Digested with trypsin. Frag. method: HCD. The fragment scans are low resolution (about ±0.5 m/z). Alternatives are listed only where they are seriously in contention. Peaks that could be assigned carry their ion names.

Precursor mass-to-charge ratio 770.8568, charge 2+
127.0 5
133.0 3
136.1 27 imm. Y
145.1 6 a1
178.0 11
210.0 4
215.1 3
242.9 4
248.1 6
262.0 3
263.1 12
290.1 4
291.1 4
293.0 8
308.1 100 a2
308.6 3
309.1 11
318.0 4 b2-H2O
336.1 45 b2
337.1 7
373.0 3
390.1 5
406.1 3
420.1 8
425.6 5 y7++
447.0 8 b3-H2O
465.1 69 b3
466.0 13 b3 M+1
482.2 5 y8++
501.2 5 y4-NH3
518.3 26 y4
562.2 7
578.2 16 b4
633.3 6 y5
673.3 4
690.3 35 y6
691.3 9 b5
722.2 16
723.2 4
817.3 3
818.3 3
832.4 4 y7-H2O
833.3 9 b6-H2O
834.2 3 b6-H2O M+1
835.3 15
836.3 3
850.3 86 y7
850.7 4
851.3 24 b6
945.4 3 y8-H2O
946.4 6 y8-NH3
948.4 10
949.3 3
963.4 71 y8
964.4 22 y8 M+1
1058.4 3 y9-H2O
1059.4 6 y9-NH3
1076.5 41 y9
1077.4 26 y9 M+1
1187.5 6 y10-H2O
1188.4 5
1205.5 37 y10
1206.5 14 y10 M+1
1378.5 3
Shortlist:
* D[Carbamidomethyl]YELLC[Carbamidomethyl]GDNTRK (0.35)
* [Carbamidomethyl]-DYELLC[Carbamidomethyl]GDNTRK (0.30)
Positional isomers that this scan does not fully resolve.
Precursor neutral mass: 1539.699 Da